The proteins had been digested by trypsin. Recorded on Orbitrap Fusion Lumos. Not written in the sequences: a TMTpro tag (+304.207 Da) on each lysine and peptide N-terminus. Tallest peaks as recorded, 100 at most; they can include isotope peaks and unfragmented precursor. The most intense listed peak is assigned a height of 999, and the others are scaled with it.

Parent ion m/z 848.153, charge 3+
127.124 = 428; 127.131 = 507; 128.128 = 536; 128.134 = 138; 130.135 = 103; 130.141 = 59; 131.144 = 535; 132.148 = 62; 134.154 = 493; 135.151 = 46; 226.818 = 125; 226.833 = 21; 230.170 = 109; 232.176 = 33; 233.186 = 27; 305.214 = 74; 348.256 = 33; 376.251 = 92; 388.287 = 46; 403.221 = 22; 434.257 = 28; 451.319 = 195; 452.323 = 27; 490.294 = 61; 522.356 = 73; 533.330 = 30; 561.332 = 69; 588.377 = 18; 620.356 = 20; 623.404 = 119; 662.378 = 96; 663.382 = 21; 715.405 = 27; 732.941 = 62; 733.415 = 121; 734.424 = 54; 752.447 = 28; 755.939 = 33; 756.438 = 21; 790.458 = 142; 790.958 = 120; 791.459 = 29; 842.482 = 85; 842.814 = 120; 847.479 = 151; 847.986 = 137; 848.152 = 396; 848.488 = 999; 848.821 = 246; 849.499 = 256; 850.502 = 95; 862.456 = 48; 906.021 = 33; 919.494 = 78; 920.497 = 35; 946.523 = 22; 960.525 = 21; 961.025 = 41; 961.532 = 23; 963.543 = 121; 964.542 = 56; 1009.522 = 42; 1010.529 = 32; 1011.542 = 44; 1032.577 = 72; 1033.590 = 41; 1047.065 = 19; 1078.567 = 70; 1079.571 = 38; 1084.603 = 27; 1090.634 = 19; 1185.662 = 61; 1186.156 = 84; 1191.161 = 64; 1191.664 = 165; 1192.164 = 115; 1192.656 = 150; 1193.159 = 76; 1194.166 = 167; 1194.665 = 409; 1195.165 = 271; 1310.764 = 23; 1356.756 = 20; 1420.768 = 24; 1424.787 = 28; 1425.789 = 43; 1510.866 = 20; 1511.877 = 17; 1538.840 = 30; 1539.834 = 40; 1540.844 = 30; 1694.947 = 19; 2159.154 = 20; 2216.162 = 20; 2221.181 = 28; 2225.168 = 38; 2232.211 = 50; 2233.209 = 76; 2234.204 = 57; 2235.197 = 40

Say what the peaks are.
y1 +K	451.32
y2 +A	522.36
y3 +T	623.40
y4 +E	752.45
y6 +NP	963.54
y7 +D	1078.57
y8 +K	1510.87
y8²⁺	755.94
b1 +A	376.25
b2 +N	490.29
b3 +A	561.33
b4 +T	662.38
b5 +A	733.42
b6 +W	919.49
b7 +L	1032.58
b8²⁺ +K	732.94
b9²⁺ +D	790.46
b12²⁺ +NPE	960.53
y6-NH3	946.52
b5-H2O	715.41
a1	348.26
precursor-NH3³⁺	842.48
precursor³⁺	848.15
cleaved tag	305.21
tag reporter	127.12
tag reporter	127.13
tag reporter	128.13
tag reporter	128.13
tag reporter	130.14
tag reporter	130.14
tag reporter	131.14
tag reporter	132.15
tag reporter	134.15
tag reporter	135.15
y1 iso1	452.32
b4 iso1	663.38
b5 iso1	734.42
y8²⁺ iso1	756.44
b9²⁺ iso1	790.96
b9²⁺ iso2	791.46
precursor-NH3³⁺ iso1	842.81
precursor³⁺ iso1	848.49
precursor³⁺ iso2	848.82
b6 iso1	920.50
b12²⁺ iso1	961.03
b12²⁺ iso2	961.53
y6 iso1	964.54
y7 iso1	1079.57
y8 iso1	1511.88

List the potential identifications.
- ANATAWLKDNPETAK (99%)

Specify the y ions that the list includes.
y1, y2, y3, y4, y6, y7 and y8.